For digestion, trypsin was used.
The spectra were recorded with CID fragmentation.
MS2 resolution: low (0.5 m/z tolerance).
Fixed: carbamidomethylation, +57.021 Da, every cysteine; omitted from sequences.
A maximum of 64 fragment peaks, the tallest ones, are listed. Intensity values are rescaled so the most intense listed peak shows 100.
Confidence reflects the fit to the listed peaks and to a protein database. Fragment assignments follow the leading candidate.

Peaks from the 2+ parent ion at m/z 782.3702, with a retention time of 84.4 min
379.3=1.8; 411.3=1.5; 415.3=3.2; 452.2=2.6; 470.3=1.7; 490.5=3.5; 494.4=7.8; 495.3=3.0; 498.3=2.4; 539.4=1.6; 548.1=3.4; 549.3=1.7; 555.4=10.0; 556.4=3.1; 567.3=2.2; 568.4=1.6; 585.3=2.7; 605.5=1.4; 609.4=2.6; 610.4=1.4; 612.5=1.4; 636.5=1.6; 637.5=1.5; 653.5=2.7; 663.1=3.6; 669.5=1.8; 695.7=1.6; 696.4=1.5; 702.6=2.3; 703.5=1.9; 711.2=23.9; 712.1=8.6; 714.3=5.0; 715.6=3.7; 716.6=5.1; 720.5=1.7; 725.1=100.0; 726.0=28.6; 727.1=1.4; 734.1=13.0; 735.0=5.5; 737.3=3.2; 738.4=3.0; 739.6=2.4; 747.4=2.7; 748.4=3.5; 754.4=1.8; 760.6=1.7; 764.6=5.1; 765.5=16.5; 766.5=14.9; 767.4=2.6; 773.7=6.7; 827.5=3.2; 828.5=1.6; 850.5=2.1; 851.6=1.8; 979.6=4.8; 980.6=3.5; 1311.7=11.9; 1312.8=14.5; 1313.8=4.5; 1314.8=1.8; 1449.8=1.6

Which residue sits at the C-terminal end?
Lysine, symbol K.

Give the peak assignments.
494.4	b4
609.4	b5 +D
765.5	b6 +R
747.4	b6-H2O
748.4	b6-NH3
495.3	b4 M+1

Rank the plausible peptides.
IHNEDRSYKCNK
Estimated confidence: very strong
Alternative assignments: none in contention

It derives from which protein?
Putative zinc finger protein 137 (ZNF137P, P52743), residues 93 to 104.

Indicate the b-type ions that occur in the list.
b4, b5 and b6.

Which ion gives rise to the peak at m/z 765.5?
m/z 765.5 = b6; the first 6 residues (IHNEDR), charge 1+.

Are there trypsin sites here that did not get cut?
2 left uncut: after R6 and K9.